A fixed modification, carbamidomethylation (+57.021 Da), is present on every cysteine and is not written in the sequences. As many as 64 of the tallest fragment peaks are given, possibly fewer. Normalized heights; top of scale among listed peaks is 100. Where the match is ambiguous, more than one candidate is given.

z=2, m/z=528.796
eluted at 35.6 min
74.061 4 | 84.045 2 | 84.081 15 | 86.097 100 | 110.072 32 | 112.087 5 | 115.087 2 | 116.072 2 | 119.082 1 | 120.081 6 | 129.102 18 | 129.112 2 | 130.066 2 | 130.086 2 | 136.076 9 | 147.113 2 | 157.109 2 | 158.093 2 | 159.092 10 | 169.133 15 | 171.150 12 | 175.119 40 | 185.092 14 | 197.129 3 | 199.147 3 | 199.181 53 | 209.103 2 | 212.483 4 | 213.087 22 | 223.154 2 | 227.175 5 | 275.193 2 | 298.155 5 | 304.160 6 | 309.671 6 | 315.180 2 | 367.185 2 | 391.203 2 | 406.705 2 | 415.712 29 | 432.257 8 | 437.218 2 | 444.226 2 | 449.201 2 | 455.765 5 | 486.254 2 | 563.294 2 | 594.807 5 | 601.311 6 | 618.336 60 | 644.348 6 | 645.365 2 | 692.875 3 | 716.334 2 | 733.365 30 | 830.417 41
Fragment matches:
  175.119 y(1) +R
  304.160 y(2) +E
  432.257 y(3) +K
  618.336 y(4) +W
  309.671 y(4)^2
  733.365 y(5) +D
  367.185 y(5)^2
  830.417 y(6) +P
  415.712 y(6)^2
  227.175 b(2) +LI
  157.109 y(1)-18
  158.093 y(1)-17
  601.311 y(4)-17
  716.334 y(5)-17
  406.705 y(6)-18^2
  199.181 a(2)
  185.092 internal PD-28
  213.087 internal PD
  315.180 internal WK
  444.226 internal WKE
  84.045 imm(E-18)
  84.081 imm(K-17)
  86.097 imm(L/I)
  112.087 imm(R-17)
  129.112 imm(R)
  159.092 imm(W)
Ranked matches: {"LIPDWKER": 0.99}
Chemical formula: C49H77N13O13; Theoretical neutral mass: 1055.5764 Da; Bonds covered: 6 of 7; From protein: Electron transfer flavoprotein-ubiquinone oxidoreductase (HYPDE_37903, N0BAF6); Protein positions: 74-81; Neutral mass: 1055.577 Da; Order not shown by the fragments: none

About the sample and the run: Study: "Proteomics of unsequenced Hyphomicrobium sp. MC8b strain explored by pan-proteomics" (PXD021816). The sample originates from Hyphomicrobium sp. MC8b. Sample conditions: strain: MC8b; material: cells; medium: mineral minimal medium; time: exponential phase; genome: PRJEB40967. The peptides come from proteins digested with trypsin. Instrument: Q Exactive HF.